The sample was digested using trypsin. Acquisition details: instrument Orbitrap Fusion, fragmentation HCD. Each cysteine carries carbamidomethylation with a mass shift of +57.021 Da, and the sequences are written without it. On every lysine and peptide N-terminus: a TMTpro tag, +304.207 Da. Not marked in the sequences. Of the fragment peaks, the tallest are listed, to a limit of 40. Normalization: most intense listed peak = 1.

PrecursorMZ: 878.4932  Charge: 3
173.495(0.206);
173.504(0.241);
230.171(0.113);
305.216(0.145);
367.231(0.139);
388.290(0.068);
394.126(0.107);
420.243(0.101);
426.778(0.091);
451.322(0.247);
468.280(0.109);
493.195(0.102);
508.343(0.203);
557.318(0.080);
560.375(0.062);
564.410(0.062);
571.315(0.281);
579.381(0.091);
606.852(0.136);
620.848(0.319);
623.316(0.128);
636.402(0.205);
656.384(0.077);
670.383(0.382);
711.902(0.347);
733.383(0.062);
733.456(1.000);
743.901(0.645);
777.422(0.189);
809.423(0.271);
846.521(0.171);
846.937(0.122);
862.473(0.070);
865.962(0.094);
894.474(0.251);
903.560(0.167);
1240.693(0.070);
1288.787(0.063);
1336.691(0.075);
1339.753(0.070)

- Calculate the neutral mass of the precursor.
  Neutral mass = 3 × (m/z − 1.00728) = 2632.458 Da.

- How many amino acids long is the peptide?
  Peptide length = 16 residues.

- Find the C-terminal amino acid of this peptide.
  That is lysine (K).

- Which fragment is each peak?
  451.32 (y1 +K) | 508.34 (y2 +G) | 579.38 (y3 +A) | 636.40 (y4 +G) | 733.46 (y5 +P) | 367.23 (y5++) | 903.56 (y7 +GL) | 426.78 (b2++ +KD) | 571.32 (b4++ +CE) | 1240.69 (b5 +V) | 620.85 (b5++) | 1339.75 (b6 +V) | 670.38 (b6++) | 743.90 (b7++ +M(+15.99)) | 809.42 (b8++ +M) | 865.96 (b9++ +I) | 894.47 (b10++ +G) | 305.22 (whole tag)

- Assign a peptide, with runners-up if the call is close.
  {"KDCEVVM(+15.99)MIGLPGAGK": "highly likely, 95%"}

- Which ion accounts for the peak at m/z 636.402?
  It is y4 at m/z 636.402: the last 4 residues (GAGK), charge 1+.